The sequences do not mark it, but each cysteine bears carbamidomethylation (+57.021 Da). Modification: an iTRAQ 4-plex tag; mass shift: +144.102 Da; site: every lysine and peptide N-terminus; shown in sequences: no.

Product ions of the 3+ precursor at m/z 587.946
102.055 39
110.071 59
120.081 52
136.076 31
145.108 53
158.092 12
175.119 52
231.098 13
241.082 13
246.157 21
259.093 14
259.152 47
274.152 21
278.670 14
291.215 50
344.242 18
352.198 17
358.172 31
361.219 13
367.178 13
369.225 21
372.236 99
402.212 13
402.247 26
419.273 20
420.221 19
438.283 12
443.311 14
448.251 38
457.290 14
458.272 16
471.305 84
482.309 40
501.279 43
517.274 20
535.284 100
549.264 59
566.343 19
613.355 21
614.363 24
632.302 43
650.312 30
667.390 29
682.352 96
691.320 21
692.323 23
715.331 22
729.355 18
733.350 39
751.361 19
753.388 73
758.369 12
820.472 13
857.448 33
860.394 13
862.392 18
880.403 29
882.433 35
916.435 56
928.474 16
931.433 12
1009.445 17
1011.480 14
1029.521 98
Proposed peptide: STSETTEEAFSSSVR (confidence 99%)
PTMs: only the fixed ones | Matched intensity: 44% | Bonds covered: 12 of 14 | Protein: MICOS complex subunit Mic60 (Immt, Q8CAQ8) | Observed mass: 1760.816 Da | Residues whose order the peaks leave open: S1-T2, S13-V14
Assigned peaks:
y1 175.119
y3 361.219
y4 448.251
y5 535.284
y6 682.352
y7 753.388
y8 882.433
y9 1011.480
y13++ 715.331
b3 420.221
b4 549.264
b5 650.312
b6 751.361
b7 880.403
b8 1009.445
y1-NH3 158.092
y5-H2O 517.274
b3-H2O 402.212
b5-H2O 632.302
b6-H2O 733.350
b7-H2O 862.392
immonium E 102.055
immonium F 120.081
whole tag 145.108

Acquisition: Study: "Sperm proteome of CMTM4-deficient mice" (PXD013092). The specimen is from Mus musculus. Conditions of this sample: material: sperm; itraq mix: Cmtm4 knockout and wild type. Proteolysis: trypsin. Analysis was carried out on Q Exactive.